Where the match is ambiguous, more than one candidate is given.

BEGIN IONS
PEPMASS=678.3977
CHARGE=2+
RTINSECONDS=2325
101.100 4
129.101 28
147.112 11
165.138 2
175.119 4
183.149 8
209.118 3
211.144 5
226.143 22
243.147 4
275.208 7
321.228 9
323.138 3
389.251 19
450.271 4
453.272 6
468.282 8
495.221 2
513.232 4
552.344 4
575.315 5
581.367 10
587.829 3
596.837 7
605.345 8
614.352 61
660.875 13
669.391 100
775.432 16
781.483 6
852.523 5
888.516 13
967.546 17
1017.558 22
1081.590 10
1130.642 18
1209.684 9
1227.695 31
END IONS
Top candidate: KPIELVTADNKK (secure)
PTMs: none | Theoretical neutral mass: 1354.7820 Da | Error: -0.9 ppm | Share of listed intensity explained: 88% | Cleavages seen: 10 of 11 | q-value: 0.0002 | Species: Heligmosomoides polygyrus | Residues the ladder does not order: V6-T7
Peak labels: 147.112 y1; 275.208 y2; 389.251 y3; 575.315 y5; 775.432 y7; 888.516 y8; 1017.558 y9; 1130.642 y10; 1227.695 y11; 614.352 y11 2+; 468.282 b4; 581.367 b5; 781.483 b7; 852.523 b8; 967.546 b9; 1081.590 b10; 1209.684 b11; 605.345 b11 2+; 129.101 y1-H2O; 321.228 b3-H2O; 450.271 b4-H2O; 596.837 b11-NH3 2+; 669.391 p-H2O 2+; 183.149 internal PI-CO; 211.144 internal PI; 243.147 internal NK; 453.272 internal PIEL

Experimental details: Organism(s): Heligmosomoides polygyrus bakeri. Experimental condition: material: excretory-secretory products; time: L4 stage (6 days post infection). Protease: trypsin. The instrument used was LTQ Orbitrap Elite.